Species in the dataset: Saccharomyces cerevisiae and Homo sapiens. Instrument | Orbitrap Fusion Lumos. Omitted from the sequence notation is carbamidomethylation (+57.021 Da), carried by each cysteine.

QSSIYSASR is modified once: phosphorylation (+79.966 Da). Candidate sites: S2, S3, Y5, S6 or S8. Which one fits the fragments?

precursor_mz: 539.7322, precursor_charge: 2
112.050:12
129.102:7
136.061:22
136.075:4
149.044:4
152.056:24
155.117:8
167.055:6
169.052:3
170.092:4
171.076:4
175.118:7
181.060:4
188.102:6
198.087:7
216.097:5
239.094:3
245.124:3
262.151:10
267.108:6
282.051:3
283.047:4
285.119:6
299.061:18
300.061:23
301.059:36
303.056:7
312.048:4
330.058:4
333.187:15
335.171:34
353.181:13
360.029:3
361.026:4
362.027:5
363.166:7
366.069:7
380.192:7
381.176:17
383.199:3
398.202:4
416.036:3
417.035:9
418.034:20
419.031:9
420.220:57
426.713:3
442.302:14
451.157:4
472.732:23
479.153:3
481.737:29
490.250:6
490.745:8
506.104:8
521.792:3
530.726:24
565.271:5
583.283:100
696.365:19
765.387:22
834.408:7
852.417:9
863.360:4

Modification site S3, peptide QSS[+79.9663]IYSASR. Judged by b2 at 216.097 and y7 at 863.360, the fit is to S3 and not to S2. The ions y5 at 583.283 and y6 at 696.365 fit S3 and not Y5. The site that agrees with y4 at 420.220, y5 at 583.283 and y6 at 696.365 is S3 and not S6.

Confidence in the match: firm
Peak annotations:
136.075 Y immonium
175.118 y1
188.102 a2
198.087 b2-H2O
216.097 b2
245.124 y2-NH3
262.151 y2
285.119 b3-H3PO4
333.187 y3
366.069 b3-NH3
383.199 y7-H3PO4²⁺
398.202 b4-H3PO4
420.220 y4
426.713 y8-H3PO4²⁺
479.153 b4-NH3
490.745 parent-H3PO4²⁺
530.726 parent-H2O²⁺
565.271 y5-H2O
583.283 y5
696.365 y6
765.387 y7-H3PO4
852.417 y8-H3PO4
863.360 y7